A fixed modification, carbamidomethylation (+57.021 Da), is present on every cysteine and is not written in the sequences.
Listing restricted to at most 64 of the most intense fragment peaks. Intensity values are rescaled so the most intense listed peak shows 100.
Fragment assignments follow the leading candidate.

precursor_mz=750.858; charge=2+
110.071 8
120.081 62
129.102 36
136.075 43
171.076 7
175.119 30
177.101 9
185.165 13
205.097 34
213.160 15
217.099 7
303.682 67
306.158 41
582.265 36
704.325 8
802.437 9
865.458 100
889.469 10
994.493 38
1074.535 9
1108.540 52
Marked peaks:
y(1)	175.119
y(2)	306.158
y(4)	582.265
y(7)	865.458
y(8)	994.493
y(9)	1108.540
b(2)	205.097
a(2)	177.101
Imm-F	120.081
Peptide matches:
1) FGSTNEIGIFEMR | 99%
From protein: DNA repair protein RadA (radA, A0AAX1K1T7); Position in protein: 267-279; Stretches of unproven order: F1-G2, S3-T4, I7-I9, F10-E11

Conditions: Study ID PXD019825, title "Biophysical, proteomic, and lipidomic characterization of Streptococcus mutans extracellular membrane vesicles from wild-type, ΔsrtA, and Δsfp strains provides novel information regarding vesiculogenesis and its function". Material from Streptococcus mutans serotype C was analysed. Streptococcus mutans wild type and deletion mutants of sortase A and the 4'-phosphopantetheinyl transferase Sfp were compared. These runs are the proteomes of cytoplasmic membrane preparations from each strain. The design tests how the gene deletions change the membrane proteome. Recorded for this sample: material: cytoplasmic membrane; medium: Terleckyj defined medium; genotype: wild type. Enzyme used for proteolysis: trypsin. Spectra were acquired on Q Exactive HF.